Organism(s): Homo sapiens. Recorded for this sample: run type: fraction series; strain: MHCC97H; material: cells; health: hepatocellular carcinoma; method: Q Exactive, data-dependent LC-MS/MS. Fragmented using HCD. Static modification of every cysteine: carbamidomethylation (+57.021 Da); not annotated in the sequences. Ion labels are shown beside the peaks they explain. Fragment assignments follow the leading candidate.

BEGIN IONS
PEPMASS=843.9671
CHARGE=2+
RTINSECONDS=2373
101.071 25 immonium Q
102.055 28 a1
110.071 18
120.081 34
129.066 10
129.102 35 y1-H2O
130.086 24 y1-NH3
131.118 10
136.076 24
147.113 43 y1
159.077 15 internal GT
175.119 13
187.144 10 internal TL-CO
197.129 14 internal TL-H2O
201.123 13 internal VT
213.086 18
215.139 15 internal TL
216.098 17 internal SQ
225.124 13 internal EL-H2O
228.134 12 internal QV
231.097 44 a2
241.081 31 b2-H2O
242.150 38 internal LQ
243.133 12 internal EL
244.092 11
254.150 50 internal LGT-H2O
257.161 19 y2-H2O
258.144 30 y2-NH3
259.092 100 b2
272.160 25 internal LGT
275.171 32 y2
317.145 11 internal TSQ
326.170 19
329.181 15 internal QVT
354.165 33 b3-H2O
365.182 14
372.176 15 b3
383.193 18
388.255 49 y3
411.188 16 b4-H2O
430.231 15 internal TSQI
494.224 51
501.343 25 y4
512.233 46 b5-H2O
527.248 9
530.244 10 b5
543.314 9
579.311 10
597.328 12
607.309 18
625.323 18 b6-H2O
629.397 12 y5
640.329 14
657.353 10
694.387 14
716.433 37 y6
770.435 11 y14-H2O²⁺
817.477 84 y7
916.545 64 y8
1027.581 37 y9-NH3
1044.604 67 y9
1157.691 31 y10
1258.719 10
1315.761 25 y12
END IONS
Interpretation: EELGTLQVTSQILQK
Certainty: 0.99
Modifications: none
Chemical formula: C73H127N19O26
Precursor error: -0.2 ppm
Share of listed intensity explained: 79%
Order taken from the database: G4-T5